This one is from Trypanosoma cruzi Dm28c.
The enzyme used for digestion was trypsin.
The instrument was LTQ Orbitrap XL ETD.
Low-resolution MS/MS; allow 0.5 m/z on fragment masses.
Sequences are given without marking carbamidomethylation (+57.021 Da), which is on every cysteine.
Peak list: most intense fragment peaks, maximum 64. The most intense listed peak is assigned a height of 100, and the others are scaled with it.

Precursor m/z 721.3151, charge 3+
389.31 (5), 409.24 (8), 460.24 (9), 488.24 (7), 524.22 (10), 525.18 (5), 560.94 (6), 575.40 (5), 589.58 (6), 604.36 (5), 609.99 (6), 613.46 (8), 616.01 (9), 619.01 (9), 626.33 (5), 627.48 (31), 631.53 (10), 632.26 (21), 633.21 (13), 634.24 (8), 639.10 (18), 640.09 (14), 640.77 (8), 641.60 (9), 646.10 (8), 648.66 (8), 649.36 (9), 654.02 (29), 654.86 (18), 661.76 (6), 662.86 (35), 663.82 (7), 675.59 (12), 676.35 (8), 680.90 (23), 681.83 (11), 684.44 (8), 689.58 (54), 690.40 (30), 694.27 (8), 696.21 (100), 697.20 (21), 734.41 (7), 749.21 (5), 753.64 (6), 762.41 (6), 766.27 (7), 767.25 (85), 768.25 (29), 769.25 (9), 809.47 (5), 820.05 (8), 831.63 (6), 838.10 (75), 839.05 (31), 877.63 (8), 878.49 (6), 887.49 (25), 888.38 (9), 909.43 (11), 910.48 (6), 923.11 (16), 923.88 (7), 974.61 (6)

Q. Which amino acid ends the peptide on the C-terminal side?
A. R = arginine.

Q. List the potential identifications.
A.
#1 FGLAVGGHNGNGGDAAAGDDSM[+15.9949]R [99%]

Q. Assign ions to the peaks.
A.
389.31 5 b(4)
409.24 8 y(3)
460.24 9 none
488.24 7 b(5)
524.22 10 y(4)
525.18 5 none
560.94 6 none
575.40 5 none
589.58 6 none
604.36 5 none
609.99 6 none
613.46 8 none
616.01 9 none
619.01 9 none
626.33 5 none
627.48 31 b(14)^2
631.53 10 none
632.26 21 none
633.21 13 none
634.24 8 none
639.10 18 y(5)
640.09 14 none
640.77 8 none
641.60 9 none
646.10 8 none
648.66 8 none
649.36 9 none
654.02 29 none
654.86 18 none
661.76 6 none
662.86 35 b(15)^2
663.82 7 none
675.59 12 none
676.35 8 none
680.90 23 none
681.83 11 none
684.44 8 none
689.58 54 none
690.40 30 none
694.27 8 none
696.21 100 y(6)
697.20 21 y(6) 13C
734.41 7 none
749.21 5 y(7)-H2O
753.64 6 none
762.41 6 b(18)^2
766.27 7 none
767.25 85 y(7)
768.25 29 y(7) 13C
769.25 9 none
809.47 5 y(17)^2
820.05 8 none
831.63 6 none
838.10 75 y(8) or y(18)^2
839.05 31 none
877.63 8 b(20)^2
878.49 6 none
887.49 25 y(19)^2
888.38 9 none
909.43 11 y(9)
910.48 6 none
923.11 16 y(20)^2
923.88 7 none
974.61 6 none

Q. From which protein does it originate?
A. Uncharacterized protein (C3747_64g194, A0A2V2WQN3), residues 80 to 102; number of other genes with the same peptide: 2.

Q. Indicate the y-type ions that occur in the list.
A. y3, y4, y5, y6, y7, y9, y17, y19 and y20.

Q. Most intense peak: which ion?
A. What appears at m/z 696.21 is y(6), namely the last 6 residues (GDDSMR), charge 1+.